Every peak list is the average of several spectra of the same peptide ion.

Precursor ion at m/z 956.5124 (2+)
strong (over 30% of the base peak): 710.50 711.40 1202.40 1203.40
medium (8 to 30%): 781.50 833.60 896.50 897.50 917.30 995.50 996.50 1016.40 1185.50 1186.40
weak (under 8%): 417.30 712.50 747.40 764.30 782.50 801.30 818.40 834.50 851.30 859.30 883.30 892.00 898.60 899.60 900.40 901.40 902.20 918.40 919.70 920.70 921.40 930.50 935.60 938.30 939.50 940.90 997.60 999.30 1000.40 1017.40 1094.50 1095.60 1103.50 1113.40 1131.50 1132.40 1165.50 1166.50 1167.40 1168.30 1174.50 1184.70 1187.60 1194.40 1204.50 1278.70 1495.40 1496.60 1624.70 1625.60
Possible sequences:
1. NINEYLAVVDAPPVELR [very high]
Intensity explained: 83%; Stretches of unproven order: N1-L6, P12-V14, L16-R17
Assigned peaks: 710.50 -> y_6; 1202.40 -> b_11; 1203.40 -> b_11 M+1; 711.40 -> y_6 M+1; 896.50 -> y_8; 995.50 -> y_9; 917.30 -> b_8; 1185.50 -> b_11-17; 1016.40 -> b_9; 781.50 -> y_7; 996.50 -> y_9 M+1; 897.50 -> y_8 M+1; 1186.40 -> b_11-17 M+1; 900.40 -> b_8-17; 918.40 -> b_8 M+1; 1094.50 -> y_10; 1131.50 -> b_10; 1017.40 -> b_9 M+1; 1165.50 -> y_11; 999.30 -> b_9-17; 782.50 -> y_7 M+1; 1184.70 -> b_11-18; 1132.40 -> b_10 M+1; 818.40 -> b_7; 764.30 -> y_7-17; 1095.60 -> y_10 M+1; 901.40 -> b_8-17 M+1; 801.30 -> b_7-17; 417.30 -> y_3; 1166.50 -> y_11 M+1; 1000.40 -> b_9-17 M+1; 1624.70 -> b_15; 1113.40 -> b_10-18

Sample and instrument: Organism: Rattus norvegicus. Tandem mass spectra were obtained by CID. Low-resolution MS/MS; allow 0.5 m/z on fragment masses.